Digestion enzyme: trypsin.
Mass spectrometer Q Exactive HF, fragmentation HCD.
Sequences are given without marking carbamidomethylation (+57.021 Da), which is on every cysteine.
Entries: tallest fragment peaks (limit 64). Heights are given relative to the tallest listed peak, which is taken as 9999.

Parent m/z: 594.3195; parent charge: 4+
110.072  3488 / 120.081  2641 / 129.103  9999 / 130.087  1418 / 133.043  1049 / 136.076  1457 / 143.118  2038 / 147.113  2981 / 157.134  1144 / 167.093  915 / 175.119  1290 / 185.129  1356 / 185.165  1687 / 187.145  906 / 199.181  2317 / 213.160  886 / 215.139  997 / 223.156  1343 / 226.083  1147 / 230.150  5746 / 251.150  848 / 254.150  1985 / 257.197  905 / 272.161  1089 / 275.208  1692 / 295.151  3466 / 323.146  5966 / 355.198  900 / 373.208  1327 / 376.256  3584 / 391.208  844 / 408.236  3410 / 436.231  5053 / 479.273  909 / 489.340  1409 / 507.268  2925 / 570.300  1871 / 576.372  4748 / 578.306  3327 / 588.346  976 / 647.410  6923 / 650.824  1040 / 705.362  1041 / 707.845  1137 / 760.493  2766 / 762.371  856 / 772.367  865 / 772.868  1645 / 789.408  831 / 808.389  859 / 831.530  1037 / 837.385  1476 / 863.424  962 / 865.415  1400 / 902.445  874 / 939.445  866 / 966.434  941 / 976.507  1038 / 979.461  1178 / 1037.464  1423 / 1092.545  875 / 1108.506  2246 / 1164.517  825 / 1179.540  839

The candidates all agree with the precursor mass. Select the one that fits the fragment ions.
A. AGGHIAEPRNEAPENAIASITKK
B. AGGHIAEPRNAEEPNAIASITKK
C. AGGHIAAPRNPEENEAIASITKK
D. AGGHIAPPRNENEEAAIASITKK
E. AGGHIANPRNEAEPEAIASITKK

C fits best. Count the b and y ions that match: 13 for A, 12 for B, 16 for C, 12 for D and 13 for E.

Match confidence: high, 99%
Matched peaks: y_1 147.113, y_2 275.208, y_3 376.256, y_4 489.340, y_5 576.372, y_6 647.410, y_7 760.493, y_8 831.530, b_4 323.146, b_5 436.231, b_6 507.268, b_7 578.306, b_12+++ 391.208, b_13++ 650.824, b_14++ 707.845, b_15++ 772.367, y_1-H2O 129.103, y_1-NH3 130.087, y_2-H2O 257.197, a_4 295.151, a_5 408.236, a_6 479.273, IA-CO internal 157.134, IA internal 185.129, IT-CO internal 187.145, IT internal 215.139, HI-CO internal 223.156, TK internal 230.150, HI internal 251.150, IAS-H2O internal 254.150, IAS internal 272.161, ASIT internal 373.208, H immonium 110.072